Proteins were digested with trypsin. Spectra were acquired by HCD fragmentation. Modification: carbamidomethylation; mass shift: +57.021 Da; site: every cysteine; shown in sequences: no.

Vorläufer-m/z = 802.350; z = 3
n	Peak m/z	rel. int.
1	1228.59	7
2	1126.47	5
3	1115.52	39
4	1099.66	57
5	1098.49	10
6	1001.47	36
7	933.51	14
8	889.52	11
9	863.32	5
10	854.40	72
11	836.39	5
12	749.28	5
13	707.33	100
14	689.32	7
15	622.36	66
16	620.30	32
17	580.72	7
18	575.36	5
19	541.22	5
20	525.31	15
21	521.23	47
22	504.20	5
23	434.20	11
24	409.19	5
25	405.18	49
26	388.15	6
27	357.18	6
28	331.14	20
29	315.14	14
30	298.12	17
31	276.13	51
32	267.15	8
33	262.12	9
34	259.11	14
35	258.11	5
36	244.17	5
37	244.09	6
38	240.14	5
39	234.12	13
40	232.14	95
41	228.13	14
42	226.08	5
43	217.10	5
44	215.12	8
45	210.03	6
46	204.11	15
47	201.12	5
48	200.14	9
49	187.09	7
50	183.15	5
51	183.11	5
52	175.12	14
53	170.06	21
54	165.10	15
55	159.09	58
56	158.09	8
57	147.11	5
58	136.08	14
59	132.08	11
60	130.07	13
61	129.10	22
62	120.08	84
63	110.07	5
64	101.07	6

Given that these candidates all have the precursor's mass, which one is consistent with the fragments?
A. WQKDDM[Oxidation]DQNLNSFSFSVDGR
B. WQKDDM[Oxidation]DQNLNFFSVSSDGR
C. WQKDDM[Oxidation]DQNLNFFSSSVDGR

It's B: WQKDDM[Oxidation]DQNLNFFSVSSDGR. Matched b and y ions per candidate: 6 for A, 11 for B and 9 for C.

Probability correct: 0.90
Identified fragments:
* 175.12 = y1
* 232.14 = y2
* 434.20 = y4
* 521.23 = y5
* 620.30 = y6
* 707.33 = y7
* 854.40 = y8
* 1001.47 = y9
* 1115.52 = y10
* 1228.59 = y11
* 315.14 = b2
* 158.09 = y1-NH3
* 215.12 = y2-NH3
* 504.20 = y5-NH3
* 689.32 = y7-H2O
* 836.39 = y8-H2O
* 1098.49 = y10-NH3
* 298.12 = b2-NH3
* 580.72 = b9-NH3++
* 200.14 = internal-NL-CO
* 228.13 = internal-NL
* 234.12 = internal-NF-CO
* 244.09 = internal-DQ
* 262.12 = internal-NF
* 409.19 = internal-NFF
* 101.07 = Q immonium
* 120.08 = F immonium
* 159.09 = W immonium